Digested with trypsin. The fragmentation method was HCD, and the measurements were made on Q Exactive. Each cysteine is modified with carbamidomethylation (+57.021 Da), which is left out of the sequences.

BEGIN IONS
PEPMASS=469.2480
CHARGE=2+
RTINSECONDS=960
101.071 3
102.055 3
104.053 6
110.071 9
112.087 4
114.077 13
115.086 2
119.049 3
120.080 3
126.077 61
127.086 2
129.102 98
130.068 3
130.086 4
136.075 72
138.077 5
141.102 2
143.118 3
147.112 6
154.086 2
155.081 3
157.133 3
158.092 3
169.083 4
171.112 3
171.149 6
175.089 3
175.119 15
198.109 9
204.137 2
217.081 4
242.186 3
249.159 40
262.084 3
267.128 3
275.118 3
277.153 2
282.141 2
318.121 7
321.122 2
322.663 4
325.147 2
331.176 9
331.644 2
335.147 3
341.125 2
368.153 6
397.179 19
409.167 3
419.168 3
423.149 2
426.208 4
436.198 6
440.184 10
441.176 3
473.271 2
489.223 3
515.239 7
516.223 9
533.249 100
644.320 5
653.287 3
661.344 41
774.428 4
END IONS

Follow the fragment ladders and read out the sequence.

The precursor, m/z 469.2480 with charge state 2+, has neutral mass 936.481 Da.

y ladder, starting at 19.018 for water plus a proton, read from the C-terminus:
y1 175.119: +156.101 = R
y2 335.147: +160.028 = C(+57.02)
y3 436.198: +101.051 = T
y4 533.249: +97.051 = P
y5 661.344: +128.095 = K
y6 774.428: +113.084 = L/I
Subtract the last y ion from the whole peptide (MH+): 163.06 = Y

The peptide YIKPTCR is the match, with a theoretical mass of 936.485 Da. The masses do not tell L from I, so that choice is not read from the ladders.

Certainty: near certain, 99%
Matched peaks:
175.119  y1 +R
335.147  y2 +C
436.198  y3 +T
533.249  y4 +P
267.128  y4^2+
661.344  y5 +K
331.176  y5^2+
774.428  y6 +I
277.153  b2 +YI
158.092  y1-NH3
318.121  y2-NH3
419.168  y3-NH3
515.239  y4-H2O
516.223  y4-NH3
644.320  y5-NH3
322.663  y5-NH3^2+
249.159  a2
242.186  internal-IK
262.084  internal-TC
112.087  imm(R-NH3)
136.075  imm(Y)